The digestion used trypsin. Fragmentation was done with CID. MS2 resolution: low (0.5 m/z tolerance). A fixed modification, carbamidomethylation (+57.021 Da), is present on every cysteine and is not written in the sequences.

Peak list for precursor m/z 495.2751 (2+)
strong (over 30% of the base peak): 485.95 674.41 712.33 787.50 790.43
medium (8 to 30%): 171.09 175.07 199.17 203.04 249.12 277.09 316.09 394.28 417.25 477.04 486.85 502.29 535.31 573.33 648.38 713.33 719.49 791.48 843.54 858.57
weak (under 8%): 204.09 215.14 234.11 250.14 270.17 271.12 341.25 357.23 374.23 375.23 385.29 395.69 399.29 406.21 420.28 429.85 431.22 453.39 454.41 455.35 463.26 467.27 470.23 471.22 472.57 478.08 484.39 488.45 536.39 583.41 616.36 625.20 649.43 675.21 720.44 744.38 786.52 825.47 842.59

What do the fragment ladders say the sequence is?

The neutral mass of the precursor (m/z 495.2751, 2+) is 988.536 Da.

y-ion series, C-terminus onward, starting at 19.018 (water plus a proton):
y 374.23: +355.21 = residues not identified by this step
y 502.29: +128.06 = K/Q
y 573.33: +71.04 = A
y 674.41: +101.08 = T
y 787.50: +113.09 = L/I
y 858.57: +71.07 = A
Subtract the last y ion from the whole peptide (MH+): 130.97 = M

b ladder from the N-terminus, baseline proton = 1.007:
b2 203.04: +202.03 = a gap consistent with A + M, or D + S, or T + T
b3 316.09: +113.05 = L/I
b4 417.25: +101.16 = T
b6 616.36: +199.11 = a gap consistent with A + K/Q
b7 744.38: +128.02 = K/Q
b8 843.54: +99.16 = V
From the last b ion up to MH+ less water: 127.99 = K/Q

The match is MAITAQQVK (calculated mass 988.538 Da). The masses do not tell L from I or K from Q, so that choice is not read from the ladders.

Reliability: very strong
Ions assigned: {"y3": 374.23, "y4": 502.29, "y5": 573.33, "y6": 674.41, "y7": 787.50, "y7++": 394.28, "y8": 858.57, "b2": 203.04, "b3": 316.09, "b4": 417.25, "b6": 616.36, "b7": 744.38, "b8": 843.54, "y3-NH3": 357.23, "b4-H2O": 399.29, "b5-H2O": 470.23, "b8-H2O": 825.47, "a2": 175.07, "parent-H2O++": 485.95}